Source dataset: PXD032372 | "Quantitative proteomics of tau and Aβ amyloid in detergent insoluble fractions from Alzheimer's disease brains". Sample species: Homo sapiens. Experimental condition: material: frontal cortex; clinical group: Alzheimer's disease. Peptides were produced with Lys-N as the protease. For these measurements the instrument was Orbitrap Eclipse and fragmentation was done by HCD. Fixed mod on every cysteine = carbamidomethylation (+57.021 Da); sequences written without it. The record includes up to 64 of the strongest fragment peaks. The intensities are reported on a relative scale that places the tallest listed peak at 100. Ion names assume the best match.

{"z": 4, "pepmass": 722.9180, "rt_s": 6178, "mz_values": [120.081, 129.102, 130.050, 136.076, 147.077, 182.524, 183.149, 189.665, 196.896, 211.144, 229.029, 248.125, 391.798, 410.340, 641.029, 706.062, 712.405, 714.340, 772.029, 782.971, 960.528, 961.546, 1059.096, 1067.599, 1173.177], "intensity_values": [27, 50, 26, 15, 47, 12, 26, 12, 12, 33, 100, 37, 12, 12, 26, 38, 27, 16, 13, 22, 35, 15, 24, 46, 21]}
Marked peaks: {"147.08": "y1", "248.13": "y2", "782.97": "b14++", "960.53": "b17++", "1067.60": "b19++", "130.05": "y1-NH3", "211.14": "b2-NH3", "1059.10": "b19-NH3++", "136.08": "immonium Y"}
Possible peptides:
* KVLVAQHDVYKGLLPEELTPLILATQ (60%)
Neutral mass: 2887.643 Da